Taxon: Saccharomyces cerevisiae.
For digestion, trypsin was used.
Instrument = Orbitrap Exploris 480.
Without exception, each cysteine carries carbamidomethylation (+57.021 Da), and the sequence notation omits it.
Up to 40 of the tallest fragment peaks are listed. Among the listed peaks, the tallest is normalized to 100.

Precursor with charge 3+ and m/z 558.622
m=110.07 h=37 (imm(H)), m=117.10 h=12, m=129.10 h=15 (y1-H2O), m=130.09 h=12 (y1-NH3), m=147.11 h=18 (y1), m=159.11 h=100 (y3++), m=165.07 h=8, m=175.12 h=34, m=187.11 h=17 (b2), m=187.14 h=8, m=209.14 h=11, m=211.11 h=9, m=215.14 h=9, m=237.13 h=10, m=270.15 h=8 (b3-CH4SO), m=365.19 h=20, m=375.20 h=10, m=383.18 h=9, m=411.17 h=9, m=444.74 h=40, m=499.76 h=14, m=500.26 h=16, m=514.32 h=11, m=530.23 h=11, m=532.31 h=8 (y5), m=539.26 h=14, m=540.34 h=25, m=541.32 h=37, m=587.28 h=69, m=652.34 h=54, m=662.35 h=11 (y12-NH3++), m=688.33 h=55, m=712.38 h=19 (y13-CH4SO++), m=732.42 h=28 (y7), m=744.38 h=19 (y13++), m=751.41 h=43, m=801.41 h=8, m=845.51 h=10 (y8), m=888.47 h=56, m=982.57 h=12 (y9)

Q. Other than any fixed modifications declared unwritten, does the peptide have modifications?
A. Yes, modified as follows: oxidation on M3.

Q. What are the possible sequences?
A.
- SVM(+15.99)QTEHISLTNAVK: 99%

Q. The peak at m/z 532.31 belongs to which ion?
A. What appears at m/z 532.31 is y5, namely the last 5 residues (TNAVK), charge 1+.

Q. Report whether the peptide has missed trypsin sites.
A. None present.